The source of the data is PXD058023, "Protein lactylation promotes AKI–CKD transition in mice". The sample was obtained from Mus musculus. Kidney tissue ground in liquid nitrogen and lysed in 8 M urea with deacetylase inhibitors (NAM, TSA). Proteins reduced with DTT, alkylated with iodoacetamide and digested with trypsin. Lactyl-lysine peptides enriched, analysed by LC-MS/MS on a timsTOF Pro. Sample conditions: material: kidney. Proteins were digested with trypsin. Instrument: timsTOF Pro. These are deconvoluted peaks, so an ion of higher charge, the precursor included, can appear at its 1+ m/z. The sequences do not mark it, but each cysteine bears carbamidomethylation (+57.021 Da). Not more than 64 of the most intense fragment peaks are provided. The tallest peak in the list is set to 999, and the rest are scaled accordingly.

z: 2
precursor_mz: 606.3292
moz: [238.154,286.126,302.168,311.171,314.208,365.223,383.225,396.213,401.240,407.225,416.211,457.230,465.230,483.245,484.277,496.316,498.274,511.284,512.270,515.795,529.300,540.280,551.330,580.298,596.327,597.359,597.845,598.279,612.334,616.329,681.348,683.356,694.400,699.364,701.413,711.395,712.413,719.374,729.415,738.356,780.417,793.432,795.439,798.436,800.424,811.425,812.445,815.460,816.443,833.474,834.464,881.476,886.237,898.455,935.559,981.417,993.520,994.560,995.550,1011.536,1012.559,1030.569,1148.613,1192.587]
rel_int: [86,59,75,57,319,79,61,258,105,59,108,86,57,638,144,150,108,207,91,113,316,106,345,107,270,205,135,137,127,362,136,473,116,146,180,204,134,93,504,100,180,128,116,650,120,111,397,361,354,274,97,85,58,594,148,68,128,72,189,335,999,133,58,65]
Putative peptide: TVISQSLSK(+86.04)Y, 90%
Theoretical neutral mass: 1210.6445 Da
Organism: Mus musculus
Measured neutral mass: 1210.644 Da
Stretches of unproven order: T1-V2
Matched peaks: b_9-H2O = 1012.559 | b_8-H2O = 798.436 | y_3 = 483.245 | y_7 = 898.455 | b_7 = 729.415 | y_5 = 683.356 | b_6 = 616.329 | b_8 = 816.443 | y_8 = 1011.536 | b_3 = 314.208 | b_5 = 529.300 | y_4 = 596.327 | y_2 = 396.213 | b_5-H2O = 511.284 | b_7-H2O = 711.395 | b_9 = 1030.569 | y_8-H2O = 993.520 | b_9++ = 515.795 | y_6 = 811.425 | internal ISQS = 416.211 | b_4 = 401.240 | b_5-NH3 = 512.270 | b_4-H2O = 383.225 | y_3-H2O = 465.230